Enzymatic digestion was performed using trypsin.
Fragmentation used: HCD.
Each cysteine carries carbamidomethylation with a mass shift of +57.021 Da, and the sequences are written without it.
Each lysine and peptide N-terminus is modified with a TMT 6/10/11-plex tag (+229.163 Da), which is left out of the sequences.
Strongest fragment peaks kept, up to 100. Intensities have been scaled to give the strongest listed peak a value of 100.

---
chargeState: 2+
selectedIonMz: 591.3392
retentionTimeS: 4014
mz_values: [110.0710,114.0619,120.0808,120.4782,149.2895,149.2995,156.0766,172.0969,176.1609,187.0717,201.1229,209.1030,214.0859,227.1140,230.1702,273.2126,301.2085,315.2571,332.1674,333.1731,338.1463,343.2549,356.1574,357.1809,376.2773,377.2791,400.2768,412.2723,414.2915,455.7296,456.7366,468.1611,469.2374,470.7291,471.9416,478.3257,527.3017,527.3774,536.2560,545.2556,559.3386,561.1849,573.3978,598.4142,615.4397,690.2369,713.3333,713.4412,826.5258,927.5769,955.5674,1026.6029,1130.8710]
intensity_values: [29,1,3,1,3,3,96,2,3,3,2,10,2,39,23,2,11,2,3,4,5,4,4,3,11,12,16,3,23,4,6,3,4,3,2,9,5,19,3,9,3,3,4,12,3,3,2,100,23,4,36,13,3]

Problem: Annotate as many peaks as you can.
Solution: y1 156.08 | y2 227.11 | y3 356.16 | y4 469.24 | b1 301.21 | b2 414.29 | b3 527.38 | b4 598.41 | b5 713.44 | b6 826.53 | b7 955.57 | b8 1026.60 | y2-H2O 209.10 | y3-H2O 338.15 | a1 273.21 | a7 927.58 | AD internal 187.07 | imm H 110.07 | whole tag 230.17

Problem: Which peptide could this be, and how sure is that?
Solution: ALLADIEAH
Chance of being right: 99%

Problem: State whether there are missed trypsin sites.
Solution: None present.